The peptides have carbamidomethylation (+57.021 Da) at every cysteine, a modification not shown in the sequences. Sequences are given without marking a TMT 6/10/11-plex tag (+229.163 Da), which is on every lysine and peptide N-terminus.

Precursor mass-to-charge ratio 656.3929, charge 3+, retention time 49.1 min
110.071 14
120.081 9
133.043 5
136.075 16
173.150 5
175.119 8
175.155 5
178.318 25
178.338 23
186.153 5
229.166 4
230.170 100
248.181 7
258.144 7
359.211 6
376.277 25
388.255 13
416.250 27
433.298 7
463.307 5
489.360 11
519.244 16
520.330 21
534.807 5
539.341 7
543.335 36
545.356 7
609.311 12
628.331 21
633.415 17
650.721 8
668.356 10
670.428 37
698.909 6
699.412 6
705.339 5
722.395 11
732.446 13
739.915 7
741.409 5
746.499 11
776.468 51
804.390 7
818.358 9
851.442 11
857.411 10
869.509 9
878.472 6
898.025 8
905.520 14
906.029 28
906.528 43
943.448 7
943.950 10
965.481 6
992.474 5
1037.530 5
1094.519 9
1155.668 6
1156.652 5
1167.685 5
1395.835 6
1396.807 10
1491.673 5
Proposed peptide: WPDLHKNELK
Assignment confidence: 99%
Could also be: none in contention
Elemental formula: C83[13C]12H150N19[15N]3O22; Calculated mass: 1966.1609 Da; Precursor mass error: -2.0 ppm; Backbone bonds with an ion: 7 of 9; Order not fixed by the main ion series: P2-D3, N7-E8
Fragment assignments:
immonium H: 110.071
intact tag: 230.170
y1: 376.277
a1: 388.255
b1: 416.250
y2: 489.360
y5(2+): 545.356
b3: 628.331
precursor-NH3(3+): 650.721
y7(2+): 670.428
y4: 732.446
b8(2+): 739.915
b4: 741.409
y9(2+): 776.468
b5: 878.472

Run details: The biological material was derived from Homo sapiens. The protease used was trypsin. Acquisition details: instrument Orbitrap Fusion Lumos, fragmentation HCD.